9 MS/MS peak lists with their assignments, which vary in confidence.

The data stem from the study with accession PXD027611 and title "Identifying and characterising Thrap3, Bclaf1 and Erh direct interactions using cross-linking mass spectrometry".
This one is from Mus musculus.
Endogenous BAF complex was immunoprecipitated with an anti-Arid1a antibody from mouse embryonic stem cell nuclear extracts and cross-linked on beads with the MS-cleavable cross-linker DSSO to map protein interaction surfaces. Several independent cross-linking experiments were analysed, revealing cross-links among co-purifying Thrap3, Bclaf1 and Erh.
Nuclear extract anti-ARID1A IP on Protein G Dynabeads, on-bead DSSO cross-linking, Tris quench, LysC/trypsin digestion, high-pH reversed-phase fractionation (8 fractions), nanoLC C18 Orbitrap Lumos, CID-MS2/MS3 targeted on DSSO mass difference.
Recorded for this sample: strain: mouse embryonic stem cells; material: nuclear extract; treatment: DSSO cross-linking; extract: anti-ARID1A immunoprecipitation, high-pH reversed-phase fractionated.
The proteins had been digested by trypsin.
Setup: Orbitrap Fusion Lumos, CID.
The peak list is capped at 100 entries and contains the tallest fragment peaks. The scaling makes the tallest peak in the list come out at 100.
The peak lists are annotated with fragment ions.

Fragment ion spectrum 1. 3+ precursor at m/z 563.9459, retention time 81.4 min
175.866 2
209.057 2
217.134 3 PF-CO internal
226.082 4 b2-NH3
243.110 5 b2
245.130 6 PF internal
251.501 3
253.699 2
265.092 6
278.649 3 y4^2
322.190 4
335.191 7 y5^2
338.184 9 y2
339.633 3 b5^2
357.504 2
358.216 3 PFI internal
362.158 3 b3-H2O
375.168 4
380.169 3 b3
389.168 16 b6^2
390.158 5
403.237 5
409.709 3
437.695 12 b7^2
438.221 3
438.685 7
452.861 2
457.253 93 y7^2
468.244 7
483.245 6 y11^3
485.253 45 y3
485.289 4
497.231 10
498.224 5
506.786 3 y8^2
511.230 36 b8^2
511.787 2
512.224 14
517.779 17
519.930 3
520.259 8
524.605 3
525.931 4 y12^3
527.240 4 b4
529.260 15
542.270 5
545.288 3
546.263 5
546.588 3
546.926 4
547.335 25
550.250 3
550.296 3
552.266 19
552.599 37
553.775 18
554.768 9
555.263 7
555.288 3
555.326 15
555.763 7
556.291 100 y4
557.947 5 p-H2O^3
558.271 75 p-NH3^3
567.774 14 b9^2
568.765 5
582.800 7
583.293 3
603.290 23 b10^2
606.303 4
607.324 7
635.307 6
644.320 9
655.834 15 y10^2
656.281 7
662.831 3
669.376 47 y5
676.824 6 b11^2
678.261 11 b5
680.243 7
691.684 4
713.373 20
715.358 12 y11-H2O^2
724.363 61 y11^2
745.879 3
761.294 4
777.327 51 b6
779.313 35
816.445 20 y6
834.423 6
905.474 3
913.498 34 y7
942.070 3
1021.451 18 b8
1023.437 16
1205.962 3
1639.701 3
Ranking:
#1 NQHFEVPFIAFYR, carrying a sodium ion in place of a proton (+21.982 Da) at an undetermined site: 0.90
Measured neutral mass: 1688.816 Da

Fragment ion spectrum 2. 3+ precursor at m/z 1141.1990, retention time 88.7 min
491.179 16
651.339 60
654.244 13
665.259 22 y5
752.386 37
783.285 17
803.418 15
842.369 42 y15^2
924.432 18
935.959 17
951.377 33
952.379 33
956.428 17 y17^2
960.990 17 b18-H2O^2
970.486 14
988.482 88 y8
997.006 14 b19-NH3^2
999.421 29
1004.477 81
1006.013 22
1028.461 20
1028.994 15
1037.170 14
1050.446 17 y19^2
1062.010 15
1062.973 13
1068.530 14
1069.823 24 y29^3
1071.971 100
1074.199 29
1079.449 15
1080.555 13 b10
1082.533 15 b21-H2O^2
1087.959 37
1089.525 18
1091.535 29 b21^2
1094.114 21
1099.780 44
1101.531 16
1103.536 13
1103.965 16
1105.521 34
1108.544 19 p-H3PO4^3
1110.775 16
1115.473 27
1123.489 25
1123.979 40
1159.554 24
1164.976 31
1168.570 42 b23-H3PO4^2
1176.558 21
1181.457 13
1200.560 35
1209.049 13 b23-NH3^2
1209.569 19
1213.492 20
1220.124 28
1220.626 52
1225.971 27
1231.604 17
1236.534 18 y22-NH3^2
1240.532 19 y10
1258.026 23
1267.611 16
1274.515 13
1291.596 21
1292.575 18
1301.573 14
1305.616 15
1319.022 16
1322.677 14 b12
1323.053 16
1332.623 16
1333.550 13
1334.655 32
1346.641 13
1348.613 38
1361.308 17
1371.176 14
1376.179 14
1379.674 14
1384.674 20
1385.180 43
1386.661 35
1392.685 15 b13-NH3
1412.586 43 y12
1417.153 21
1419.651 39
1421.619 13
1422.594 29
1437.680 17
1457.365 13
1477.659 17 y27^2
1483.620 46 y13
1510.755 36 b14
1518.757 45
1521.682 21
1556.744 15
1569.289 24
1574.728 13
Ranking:
#1 LTPRPSPSPM[Oxidation]IESTPMSIAGDAT[Phospho]PLLDEMDR: 0.75
Measured neutral mass: 3420.575 Da

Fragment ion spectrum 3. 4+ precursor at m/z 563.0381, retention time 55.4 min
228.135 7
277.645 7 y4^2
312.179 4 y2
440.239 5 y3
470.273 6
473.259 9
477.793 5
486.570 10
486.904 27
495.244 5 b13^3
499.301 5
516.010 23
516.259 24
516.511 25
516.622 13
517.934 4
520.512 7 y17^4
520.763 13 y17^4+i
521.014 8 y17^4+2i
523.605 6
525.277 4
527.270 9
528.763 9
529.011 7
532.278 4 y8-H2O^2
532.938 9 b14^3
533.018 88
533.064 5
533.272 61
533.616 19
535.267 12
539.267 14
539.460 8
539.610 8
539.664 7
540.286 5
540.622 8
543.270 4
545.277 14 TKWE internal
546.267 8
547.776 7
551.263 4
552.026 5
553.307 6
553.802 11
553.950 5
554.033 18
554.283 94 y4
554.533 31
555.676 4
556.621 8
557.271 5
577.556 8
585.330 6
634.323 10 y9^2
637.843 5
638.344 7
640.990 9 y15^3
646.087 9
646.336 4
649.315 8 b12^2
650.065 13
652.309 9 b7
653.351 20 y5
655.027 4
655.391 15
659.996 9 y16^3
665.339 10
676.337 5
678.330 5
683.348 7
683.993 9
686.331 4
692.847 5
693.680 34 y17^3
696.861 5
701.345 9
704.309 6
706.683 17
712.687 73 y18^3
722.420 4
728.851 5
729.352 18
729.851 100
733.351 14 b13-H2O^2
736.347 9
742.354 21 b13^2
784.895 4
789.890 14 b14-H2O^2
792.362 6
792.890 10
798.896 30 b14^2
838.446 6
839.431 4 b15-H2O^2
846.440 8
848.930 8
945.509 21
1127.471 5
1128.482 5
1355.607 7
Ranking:
#1 IGTGHADTTKWEWLVNQHR: 0.99
Backbone bonds with an ion: 12 of 18 | Measured neutral mass: 2248.123 Da | Order not shown by the fragments: H5-D7, T8-K10, W11-E12, H18-R19

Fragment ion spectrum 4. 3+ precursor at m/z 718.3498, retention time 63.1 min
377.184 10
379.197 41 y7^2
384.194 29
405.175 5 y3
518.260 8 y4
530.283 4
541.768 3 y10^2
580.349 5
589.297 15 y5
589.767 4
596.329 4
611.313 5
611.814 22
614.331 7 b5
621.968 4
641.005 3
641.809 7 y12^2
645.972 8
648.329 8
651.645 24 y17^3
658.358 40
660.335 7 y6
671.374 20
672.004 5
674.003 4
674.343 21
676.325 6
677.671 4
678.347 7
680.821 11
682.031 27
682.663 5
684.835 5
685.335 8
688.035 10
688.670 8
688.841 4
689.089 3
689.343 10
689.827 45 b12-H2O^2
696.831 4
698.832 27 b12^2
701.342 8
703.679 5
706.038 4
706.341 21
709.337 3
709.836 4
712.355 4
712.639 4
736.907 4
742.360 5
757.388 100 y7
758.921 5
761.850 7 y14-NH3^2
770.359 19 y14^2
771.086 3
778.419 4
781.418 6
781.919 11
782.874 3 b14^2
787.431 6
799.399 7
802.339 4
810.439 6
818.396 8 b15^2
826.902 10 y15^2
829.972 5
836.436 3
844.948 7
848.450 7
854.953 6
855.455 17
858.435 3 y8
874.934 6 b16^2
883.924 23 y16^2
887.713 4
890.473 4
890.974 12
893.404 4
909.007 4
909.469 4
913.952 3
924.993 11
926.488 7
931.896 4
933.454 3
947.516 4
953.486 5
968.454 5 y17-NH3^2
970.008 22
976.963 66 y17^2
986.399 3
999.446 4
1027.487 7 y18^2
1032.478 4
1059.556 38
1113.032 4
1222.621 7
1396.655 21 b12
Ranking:
#1 VTWNLQEAEHSTPAALDRD: 0.99
Backbone bonds with an ion: 13 of 18 | Measured neutral mass: 2152.028 Da | Order not shown by the fragments: Q6-E7, A8-E9, H10-S11, D17-D19

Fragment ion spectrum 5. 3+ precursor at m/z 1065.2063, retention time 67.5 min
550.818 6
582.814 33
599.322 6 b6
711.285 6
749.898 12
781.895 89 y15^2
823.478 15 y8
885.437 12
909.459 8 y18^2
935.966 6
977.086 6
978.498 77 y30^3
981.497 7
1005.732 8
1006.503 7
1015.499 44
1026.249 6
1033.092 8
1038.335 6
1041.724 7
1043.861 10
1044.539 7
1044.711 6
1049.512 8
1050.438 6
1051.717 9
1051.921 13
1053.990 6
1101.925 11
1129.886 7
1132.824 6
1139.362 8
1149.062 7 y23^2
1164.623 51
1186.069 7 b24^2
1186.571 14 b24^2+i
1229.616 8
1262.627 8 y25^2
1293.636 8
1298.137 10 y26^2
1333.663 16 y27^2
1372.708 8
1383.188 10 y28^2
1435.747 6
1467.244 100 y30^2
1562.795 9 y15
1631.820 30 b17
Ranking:
#1 M[Oxidation]IPAVAANIHPTGSGPTPPGMPPM[Dioxidation]PGNILGPR: 0.25
#2 M[Oxidation]IPAVAANIHPTGSGPTPPGM[Dioxidation]PPMPGNILGPR: 0.15
Measured neutral mass: 3192.597 Da

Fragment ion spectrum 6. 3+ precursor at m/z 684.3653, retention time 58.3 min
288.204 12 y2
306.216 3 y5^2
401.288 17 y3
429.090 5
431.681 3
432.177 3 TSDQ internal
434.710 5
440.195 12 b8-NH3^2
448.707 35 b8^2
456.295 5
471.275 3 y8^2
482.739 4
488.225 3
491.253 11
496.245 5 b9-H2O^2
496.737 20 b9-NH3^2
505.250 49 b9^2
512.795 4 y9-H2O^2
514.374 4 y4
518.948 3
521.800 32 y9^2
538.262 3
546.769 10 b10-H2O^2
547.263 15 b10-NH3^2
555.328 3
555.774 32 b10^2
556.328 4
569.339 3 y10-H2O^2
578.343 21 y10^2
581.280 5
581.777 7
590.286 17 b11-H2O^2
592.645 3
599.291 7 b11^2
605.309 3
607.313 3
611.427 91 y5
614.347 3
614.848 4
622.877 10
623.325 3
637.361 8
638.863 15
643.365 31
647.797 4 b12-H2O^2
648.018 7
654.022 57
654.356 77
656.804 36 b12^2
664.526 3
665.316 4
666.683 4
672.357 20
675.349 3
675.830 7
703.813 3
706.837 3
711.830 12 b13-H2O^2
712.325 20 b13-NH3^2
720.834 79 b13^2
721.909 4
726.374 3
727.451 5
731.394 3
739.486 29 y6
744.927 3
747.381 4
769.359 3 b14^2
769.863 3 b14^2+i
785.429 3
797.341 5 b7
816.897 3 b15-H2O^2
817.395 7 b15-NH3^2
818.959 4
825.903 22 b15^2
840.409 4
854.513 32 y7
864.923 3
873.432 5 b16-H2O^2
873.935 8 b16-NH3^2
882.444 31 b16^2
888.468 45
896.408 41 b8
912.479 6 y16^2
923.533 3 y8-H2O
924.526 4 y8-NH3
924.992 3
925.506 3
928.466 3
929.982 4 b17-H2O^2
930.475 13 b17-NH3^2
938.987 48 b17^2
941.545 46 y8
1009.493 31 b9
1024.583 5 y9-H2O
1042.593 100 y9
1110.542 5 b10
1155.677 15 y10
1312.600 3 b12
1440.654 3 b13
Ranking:
#1 NLHM[Oxidation]NGNVITSDQPILLR: 0.95
Backbone bonds with an ion: 12 of 17 | Measured neutral mass: 2050.074 Da | Order not shown by the fragments: N1-L2, H3-N7

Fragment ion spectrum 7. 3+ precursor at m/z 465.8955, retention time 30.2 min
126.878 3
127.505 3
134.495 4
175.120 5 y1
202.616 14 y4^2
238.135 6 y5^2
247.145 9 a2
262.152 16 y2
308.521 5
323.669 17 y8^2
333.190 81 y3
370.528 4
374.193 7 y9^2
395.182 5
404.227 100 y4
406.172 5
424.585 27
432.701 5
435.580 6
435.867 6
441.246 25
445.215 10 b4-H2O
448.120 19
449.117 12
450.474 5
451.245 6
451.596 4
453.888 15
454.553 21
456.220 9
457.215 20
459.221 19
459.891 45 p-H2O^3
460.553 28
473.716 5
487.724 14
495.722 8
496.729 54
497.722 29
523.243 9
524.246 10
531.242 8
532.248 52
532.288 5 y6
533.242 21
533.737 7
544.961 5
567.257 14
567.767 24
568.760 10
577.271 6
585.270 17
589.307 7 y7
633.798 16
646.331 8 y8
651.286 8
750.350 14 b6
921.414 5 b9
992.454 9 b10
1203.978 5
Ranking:
#1 [Formyl]-VFTSWTGGGAAASR: 0.45
#2 VFT[Formyl]SWTGGGAAASR: 0.20
#3 VFTS[Formyl]WTGGGAAASR: 0.20
Measured neutral mass: 1394.665 Da

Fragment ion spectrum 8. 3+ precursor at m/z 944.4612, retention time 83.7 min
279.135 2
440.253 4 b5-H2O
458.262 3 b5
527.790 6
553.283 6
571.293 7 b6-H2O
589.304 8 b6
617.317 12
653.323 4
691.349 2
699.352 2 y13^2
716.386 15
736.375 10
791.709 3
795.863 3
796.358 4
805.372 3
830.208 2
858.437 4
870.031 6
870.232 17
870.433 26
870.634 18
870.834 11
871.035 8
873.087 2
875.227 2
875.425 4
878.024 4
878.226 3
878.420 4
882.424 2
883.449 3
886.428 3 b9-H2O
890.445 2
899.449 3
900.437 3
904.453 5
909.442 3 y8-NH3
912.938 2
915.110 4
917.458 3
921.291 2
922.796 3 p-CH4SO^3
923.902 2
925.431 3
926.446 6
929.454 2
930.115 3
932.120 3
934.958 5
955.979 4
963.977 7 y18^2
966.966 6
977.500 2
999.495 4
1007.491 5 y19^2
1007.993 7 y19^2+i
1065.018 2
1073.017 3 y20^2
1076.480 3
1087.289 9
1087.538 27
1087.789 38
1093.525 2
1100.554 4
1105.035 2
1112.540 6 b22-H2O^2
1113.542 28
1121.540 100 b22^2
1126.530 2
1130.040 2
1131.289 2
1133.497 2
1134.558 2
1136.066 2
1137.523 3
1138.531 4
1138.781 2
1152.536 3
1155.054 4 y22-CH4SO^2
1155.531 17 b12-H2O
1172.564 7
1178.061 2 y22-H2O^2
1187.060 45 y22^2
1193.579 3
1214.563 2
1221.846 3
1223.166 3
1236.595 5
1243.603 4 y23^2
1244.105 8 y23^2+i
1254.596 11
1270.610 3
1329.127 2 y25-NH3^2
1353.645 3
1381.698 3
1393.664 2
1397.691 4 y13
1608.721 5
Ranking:
#1 VGSTIMPMSPDGLFPAVGM[Oxidation]HSLGEEVR picked at isotope +1: 0.80
#2 VGSTIMPM[Oxidation]SPDGLFPAVGMHSLGEEVR picked at isotope +1: 0.05
Measured neutral mass: 2830.362 Da (M+1 peak)

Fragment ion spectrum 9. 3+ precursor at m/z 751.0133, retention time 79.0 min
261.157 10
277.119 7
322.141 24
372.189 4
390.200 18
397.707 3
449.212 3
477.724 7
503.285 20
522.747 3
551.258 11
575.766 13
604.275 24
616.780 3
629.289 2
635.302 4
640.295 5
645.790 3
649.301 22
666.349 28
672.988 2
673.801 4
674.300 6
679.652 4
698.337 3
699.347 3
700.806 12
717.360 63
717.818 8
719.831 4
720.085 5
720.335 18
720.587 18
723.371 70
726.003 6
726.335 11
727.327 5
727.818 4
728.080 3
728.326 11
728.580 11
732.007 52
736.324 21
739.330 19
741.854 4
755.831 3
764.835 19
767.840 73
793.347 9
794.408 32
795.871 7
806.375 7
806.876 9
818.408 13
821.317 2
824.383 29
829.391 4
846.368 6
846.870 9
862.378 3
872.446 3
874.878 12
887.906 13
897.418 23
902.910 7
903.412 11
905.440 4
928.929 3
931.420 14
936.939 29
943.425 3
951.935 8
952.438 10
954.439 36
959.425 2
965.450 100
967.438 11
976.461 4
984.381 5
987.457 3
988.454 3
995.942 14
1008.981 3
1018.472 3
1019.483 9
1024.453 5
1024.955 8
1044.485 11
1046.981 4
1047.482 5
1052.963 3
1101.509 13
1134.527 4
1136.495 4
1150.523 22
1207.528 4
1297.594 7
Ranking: not identified
Measured neutral mass: 2250.018 Da